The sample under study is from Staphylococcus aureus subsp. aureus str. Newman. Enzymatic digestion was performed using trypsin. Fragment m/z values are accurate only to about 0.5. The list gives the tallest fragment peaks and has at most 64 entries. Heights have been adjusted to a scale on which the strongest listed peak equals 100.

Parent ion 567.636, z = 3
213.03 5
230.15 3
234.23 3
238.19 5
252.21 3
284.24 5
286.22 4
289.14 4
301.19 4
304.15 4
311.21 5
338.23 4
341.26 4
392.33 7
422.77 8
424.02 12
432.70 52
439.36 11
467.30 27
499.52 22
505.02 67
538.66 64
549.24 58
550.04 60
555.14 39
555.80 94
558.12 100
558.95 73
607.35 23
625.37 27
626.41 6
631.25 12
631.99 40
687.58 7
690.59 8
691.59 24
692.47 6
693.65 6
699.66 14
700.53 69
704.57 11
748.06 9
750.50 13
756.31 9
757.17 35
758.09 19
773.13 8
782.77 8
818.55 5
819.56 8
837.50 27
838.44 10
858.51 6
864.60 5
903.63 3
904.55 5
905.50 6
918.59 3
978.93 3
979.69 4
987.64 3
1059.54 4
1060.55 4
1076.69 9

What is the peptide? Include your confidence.
STLHSVPDC[Carbamidomethyl]QAITK[Label:13C(6)15N(2)]K[Label:13C(6)15N(2)] [99%]

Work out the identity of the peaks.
{"y3 +TK[Label:13C(6)15N(2)]K[Label:13C(6)15N(2)]": 392.33, "y6 +QAI": 704.57, "y7 +C[Carbamidomethyl]": 864.60, "y7 2+": 432.70, "y8 +D": 979.69, "y9 +P": 1076.69, "y11 2+ +SV": 631.99, "y12 2+ +H": 700.53, "y12 3+": 467.30, "y13 2+ +L": 757.17, "y13 3+": 505.02, "b4": 439.36, "b6 +SV": 625.37, "b8 +PD": 837.50, "b9 2+ +C[Carbamidomethyl]": 499.52, "y6-NH3": 687.58, "y7-H2O 2+": 424.02, "y12-H2O 2+": 691.59, "y13-H2O 2+": 748.06, "b3-H2O": 284.24, "b6-H2O": 607.35, "b8-H2O": 819.56, "y14 3+ or y9 2+": 538.66, "b6 iso1": 626.41, "b8 iso1": 838.44}

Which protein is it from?
Uncharacterized protein (NWMN_1354, A0A0H3KCS1), residues 99 to 113.

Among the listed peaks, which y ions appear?
y3, y6, y7, y8, y9, y11, y12 and y13.